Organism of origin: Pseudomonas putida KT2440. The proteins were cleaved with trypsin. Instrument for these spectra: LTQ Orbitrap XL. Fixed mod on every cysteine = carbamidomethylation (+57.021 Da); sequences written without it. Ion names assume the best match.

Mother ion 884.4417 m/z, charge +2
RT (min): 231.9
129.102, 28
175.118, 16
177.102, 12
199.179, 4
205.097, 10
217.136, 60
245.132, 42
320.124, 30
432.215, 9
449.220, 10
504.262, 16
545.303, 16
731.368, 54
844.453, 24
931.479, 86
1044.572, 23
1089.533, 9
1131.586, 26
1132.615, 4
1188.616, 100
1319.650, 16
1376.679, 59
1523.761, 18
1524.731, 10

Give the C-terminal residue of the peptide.
R = arginine.

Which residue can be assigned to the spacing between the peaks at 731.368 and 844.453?
For a gap of 113.085, the match is leucine or isoleucine (L/I), with residue mass 113.084.

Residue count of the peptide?
17 amino acid residues.

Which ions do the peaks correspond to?
mz,ion
175.12,y1 +R
432.22,y4 +AGE
545.30,y5 +L
731.37,y7 +GE
844.45,y8 +L
931.48,y9 +S
1044.57,y10 +L
1131.59,y11 +S
1188.62,y12 +G
1319.65,y13 +M
1376.68,y14 +G
1523.76,y15 +F
245.13,b2 +ML
449.22,b4 +FG
217.14,a2
177.10,FG-CO internal
205.10,FG internal

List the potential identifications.
MLFGMGSLSLGELAGER
Estimated probability: 99%

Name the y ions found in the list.
y1, y4, y5, y7, y8, y9, y10, y11, y12, y13, y14 and y15.

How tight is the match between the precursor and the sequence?
Referenced to the computed m/z of 884.4420, the error is -0.4 ppm.

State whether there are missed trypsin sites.
None present.

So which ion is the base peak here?
The signal at m/z 1188.616 corresponds to y12, namely the last 12 residues (GSLSLGELAGER), charge 1+.